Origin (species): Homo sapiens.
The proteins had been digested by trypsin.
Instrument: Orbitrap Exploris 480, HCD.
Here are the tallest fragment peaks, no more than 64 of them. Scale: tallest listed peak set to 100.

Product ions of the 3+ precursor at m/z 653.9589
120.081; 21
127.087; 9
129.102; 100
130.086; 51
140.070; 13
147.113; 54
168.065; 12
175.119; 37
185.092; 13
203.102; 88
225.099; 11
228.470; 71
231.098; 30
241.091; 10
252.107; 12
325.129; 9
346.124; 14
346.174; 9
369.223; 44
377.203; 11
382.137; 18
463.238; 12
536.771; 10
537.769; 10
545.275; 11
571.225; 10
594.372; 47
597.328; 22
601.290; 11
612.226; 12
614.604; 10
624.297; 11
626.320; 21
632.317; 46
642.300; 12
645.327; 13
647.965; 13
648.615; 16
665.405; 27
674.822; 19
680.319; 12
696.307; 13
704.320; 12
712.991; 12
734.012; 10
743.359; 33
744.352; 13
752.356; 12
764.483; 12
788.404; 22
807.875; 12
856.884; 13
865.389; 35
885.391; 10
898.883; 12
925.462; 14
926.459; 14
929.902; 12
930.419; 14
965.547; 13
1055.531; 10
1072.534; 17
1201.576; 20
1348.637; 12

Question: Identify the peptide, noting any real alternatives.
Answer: TEDEHFEFHSRPCPTK - 0.99

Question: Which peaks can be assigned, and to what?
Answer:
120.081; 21 immonium F
127.087; 9 ?
129.102; 100 y1-H2O
130.086; 51 y1-NH3
140.070; 13 ?
147.113; 54 y1
168.065; 12 ?
175.119; 37 ?
185.092; 13 ?
203.102; 88 a2
225.099; 11 int. HS
228.470; 71 ?
231.098; 30 b2
241.091; 10 ?
252.107; 12 ?
325.129; 9 ?
346.124; 14 b3
346.174; 9 ?
369.223; 44 ?
377.203; 11 ?
382.137; 18 int. DEH
463.238; 12 y8^2
536.771; 10 y9^2
537.769; 10 ?
545.275; 11 y5
571.225; 10 ?
594.372; 47 ?
597.328; 22 ?
601.290; 11 y10^2
612.226; 12 b5
614.604; 10 ?
624.297; 11 ?
626.320; 21 ?
632.317; 46 ?
642.300; 12 ?
645.327; 13 ?
647.965; 13 prec-H2O^3
648.615; 16 ?
665.405; 27 ?
674.822; 19 y11^2
680.319; 12 ?
696.307; 13 ?
704.320; 12 ?
712.991; 12 ?
734.012; 10 ?
743.359; 33 y12^2
744.352; 13 ?
752.356; 12 ?
764.483; 12 ?
788.404; 22 y7
807.875; 12 y13^2
856.884; 13 y14-NH3^2
865.389; 35 y14^2
885.391; 10 ?
898.883; 12 b15-NH3^2
925.462; 14 y8
926.459; 14 y8 13C
929.902; 12 y15^2
930.419; 14 ?
965.547; 13 ?
1055.531; 10 ?
1072.534; 17 y9
1201.576; 20 y10
1348.637; 12 y11

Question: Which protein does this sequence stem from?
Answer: Targeting protein for Xklp2 (TPX2, Q9ULW0), residues 450 to 465.

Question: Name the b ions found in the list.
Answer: b2, b3 and b5.